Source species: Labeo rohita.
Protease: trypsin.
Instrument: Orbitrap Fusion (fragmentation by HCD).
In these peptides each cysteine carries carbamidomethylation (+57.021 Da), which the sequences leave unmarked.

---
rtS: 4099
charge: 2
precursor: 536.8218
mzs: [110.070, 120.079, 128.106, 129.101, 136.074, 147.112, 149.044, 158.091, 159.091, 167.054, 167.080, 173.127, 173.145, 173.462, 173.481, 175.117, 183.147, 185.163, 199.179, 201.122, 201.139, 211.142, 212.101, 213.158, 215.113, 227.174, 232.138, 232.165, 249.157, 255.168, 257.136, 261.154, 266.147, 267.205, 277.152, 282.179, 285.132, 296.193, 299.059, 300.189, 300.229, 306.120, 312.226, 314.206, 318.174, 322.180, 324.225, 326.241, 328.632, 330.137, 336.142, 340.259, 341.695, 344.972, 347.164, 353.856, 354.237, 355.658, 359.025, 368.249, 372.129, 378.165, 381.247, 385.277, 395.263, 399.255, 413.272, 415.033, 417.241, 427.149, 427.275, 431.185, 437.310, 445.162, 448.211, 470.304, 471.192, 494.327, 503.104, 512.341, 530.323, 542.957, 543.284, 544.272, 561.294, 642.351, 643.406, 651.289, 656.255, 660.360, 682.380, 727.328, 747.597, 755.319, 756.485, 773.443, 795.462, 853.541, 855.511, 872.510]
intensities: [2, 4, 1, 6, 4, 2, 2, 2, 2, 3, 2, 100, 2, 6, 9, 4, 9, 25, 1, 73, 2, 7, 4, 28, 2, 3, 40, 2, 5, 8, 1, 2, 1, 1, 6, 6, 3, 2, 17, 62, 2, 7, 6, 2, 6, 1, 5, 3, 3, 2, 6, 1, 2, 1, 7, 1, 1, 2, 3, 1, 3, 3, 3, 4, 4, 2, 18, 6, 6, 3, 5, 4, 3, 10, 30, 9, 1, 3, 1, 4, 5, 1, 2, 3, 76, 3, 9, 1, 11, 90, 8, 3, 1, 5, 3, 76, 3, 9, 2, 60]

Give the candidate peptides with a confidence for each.
#1 SIVLVLTDGR (prob. 99%)

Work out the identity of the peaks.
175.117 y1 | 232.138 y2 | 347.164 y3 | 448.211 y4 | 561.294 y5 | 660.360 y6 | 773.443 y7 | 872.510 y8 | 201.122 b2 | 300.189 b3 | 413.272 b4 | 512.341 b5 | 158.091 y1-17 | 215.113 y2-17 | 330.137 y3-17 | 431.185 y4-17 | 543.284 y5-18 | 544.272 y5-17 | 642.351 y6-18 | 282.179 b3-18 | 395.263 b4-18 | 494.327 b5-18 | 173.127 a2 | 385.277 a4 | 185.163 int(IV-28) | 213.158 int(IV) | 296.193 int(VLT-18) | 312.226 int(VLV) | 314.206 int(VLT) | 326.241 int(IVL)